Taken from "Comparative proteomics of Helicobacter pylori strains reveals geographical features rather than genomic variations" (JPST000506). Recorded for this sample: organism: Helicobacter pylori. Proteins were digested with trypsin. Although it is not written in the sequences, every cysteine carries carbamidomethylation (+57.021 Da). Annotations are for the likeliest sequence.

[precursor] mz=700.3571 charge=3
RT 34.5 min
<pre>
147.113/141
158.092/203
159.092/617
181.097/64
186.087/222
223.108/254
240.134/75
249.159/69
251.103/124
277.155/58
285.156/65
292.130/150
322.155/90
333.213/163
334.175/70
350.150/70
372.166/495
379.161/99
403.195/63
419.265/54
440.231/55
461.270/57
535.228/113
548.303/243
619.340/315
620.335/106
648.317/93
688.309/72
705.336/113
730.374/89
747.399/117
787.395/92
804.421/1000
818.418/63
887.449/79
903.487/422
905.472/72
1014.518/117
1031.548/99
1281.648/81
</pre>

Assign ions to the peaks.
[(147.113, "y1 +K"), (333.213, "y3 +SV"), (461.270, "y4 +Q"), (548.303, "y5 +S"), (619.340, "y6 +A"), (747.399, "y7 +Q"), (804.421, "y8 +G"), (903.487, "y9 +V"), (1031.548, "y10 +Q"), (1281.648, "y12 +SY"), (186.087, "b2 +NA"), (372.166, "b3 +W"), (535.228, "b4 +Y"), (648.317, "b5 +L"), (705.336, "b6 +G"), (818.418, "b7 +I"), (730.374, "y7-NH3"), (787.395, "y8-NH3"), (1014.518, "y10-NH3"), (688.309, "b6-NH3"), (887.449, "b8-H2O"), (158.092, "a2"), (223.108, "internal-SY-CO"), (249.159, "internal-YL-CO"), (251.103, "internal-SY"), (277.155, "internal-YL"), (285.156, "internal-QVG"), (292.130, "internal-YQ"), (322.155, "internal-WY-CO"), (334.175, "internal-YLG"), (350.150, "internal-WY"), (379.161, "internal-SYQ"), (159.092, "immonium W")]

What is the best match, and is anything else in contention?
1) NAWYLGISYQVGQASQSVK (99%)

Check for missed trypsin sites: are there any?
Zero missed sites.

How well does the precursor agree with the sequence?
Since the calculated m/z is 700.3567, the error works out to +0.5 ppm.

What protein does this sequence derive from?
Outer membrane protein (HG562_03560, A0AAE7P6U3, Helicobacter pylori), residues 47 to 65 (other genes whose proteins hold it: 25).

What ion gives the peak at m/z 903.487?
The ion y9 gives the peak at m/z 903.487; it corresponds to the last 9 residues (VGQASQSVK), charge 1+.